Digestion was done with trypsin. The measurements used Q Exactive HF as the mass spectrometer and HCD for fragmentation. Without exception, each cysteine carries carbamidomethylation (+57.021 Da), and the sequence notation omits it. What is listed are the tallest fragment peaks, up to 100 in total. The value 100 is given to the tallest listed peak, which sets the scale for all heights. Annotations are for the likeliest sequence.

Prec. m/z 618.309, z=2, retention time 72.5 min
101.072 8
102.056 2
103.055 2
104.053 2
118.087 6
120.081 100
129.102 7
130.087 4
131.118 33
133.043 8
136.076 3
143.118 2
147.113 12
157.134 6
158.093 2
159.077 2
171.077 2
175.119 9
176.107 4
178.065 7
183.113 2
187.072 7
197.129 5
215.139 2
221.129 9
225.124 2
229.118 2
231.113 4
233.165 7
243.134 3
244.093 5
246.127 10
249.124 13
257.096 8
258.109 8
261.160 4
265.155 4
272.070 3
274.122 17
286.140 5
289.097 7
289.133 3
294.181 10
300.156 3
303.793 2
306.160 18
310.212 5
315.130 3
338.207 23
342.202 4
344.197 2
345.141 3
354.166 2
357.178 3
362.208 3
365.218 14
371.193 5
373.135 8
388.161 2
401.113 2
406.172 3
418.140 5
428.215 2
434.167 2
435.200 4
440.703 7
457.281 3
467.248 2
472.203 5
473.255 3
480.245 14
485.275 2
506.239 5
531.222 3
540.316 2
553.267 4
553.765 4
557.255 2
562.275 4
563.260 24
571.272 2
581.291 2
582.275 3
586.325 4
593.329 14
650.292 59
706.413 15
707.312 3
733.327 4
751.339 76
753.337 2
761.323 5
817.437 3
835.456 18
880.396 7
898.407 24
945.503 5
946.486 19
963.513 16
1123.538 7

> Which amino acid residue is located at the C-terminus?
R = arginine.

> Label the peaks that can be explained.
175.119: y1 +R; 306.160: y2 +M; 435.200: y3 +E; 506.239: y4 +A; 563.260: y5 +G; 650.292: y6 +S; 751.339: y7 +T; 898.407: y8 +F; 225.124: b2 +[Gln->pyro-Glu]-QL; 338.207: b3 +L; 485.275: b4 +F; 586.325: b5 +T; 158.093: y1-NH3; 289.133: y2-NH3; 733.327: y7-H2O; 880.396: y8-H2O; 440.703: y8-H2O++; 197.129: a2; 310.212: a3; 457.281: a4; 221.129: FT-CO internal; 231.113: FT-H2O internal; 233.165: LF-CO internal; 249.124: FT internal; 258.109: GAE internal; 261.160: LF internal; 344.197: LFT-H2O internal; 345.141: SGAE internal; 362.208: LFT internal; 101.072: immonium Q; 102.056: immonium E; 104.053: immonium M; 120.081: immonium F

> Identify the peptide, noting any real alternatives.
#1 [Gln->pyro-Glu]-QLLFTSGAEMR, probability 0.99

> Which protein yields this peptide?
Fructose-bisphosphate aldolase (LOC116288771, A0A6P8H7K2, Actinia tenebrosa), residues 58 to 68.